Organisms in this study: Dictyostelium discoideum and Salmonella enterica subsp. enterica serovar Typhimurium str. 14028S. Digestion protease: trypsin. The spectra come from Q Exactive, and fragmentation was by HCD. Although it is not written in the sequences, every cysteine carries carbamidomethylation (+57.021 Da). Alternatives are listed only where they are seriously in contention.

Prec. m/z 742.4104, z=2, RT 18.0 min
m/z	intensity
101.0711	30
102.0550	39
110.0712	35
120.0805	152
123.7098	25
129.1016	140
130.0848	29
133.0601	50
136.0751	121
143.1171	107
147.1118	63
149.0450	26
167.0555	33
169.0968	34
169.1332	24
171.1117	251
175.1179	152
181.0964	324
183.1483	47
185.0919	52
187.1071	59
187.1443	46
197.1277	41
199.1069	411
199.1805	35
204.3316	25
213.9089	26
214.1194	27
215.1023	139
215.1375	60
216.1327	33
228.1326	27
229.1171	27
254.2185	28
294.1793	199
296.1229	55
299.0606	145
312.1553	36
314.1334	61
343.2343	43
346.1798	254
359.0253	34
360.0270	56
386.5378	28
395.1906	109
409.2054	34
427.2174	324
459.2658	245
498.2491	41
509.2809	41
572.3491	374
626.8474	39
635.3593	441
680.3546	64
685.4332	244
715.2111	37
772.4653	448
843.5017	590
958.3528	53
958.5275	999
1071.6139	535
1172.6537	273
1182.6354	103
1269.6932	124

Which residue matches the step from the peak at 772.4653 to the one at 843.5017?
A difference of 71.0364 is observed; it matches alanine (A), residue mass 71.0371.

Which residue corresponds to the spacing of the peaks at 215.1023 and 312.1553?
The gap equals 97.0530 and corresponds to proline (P), which has a residue mass of 97.0528.

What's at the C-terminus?
R, arginine.

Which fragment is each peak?
175.1179 y1 +R, 346.1798 y3 +GN, 459.2658 y4 +L, 572.3491 y5 +I, 685.4332 y6 +I, 772.4653 y7 +S, 843.5017 y8 +A, 958.5275 y9 +D, 1071.6139 y10 +L, 1172.6537 y11 +T, 635.3593 y12++ +P, 215.1023 b2 +VD, 312.1553 b3 +P, 626.8474 y12-NH3++, 395.1906 b4-H2O, 187.1071 a2, 143.1171 internal LG-CO, 171.1117 internal LG, 181.0964 internal PT-H2O, 187.1443 internal TL-CO, 197.1277 internal TL-H2O, 199.1069 internal PT, 215.1375 internal TL, 229.1171 internal LD, 296.1229 internal DPT-H2O, 314.1334 internal DPT, 427.2174 internal DPTL

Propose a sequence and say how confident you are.
  VDPTLDASIILGNR - 99%

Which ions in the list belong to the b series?
b2 and b3.

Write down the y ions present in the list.
y1, y3, y4, y5, y6, y7, y8, y9, y10, y11 and y12.

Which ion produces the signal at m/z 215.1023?
m/z 215.1023 = b2; the first 2 residues (VD), charge 1+.

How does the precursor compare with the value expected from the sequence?
The expected m/z is 742.4094, making the error +1.4 ppm.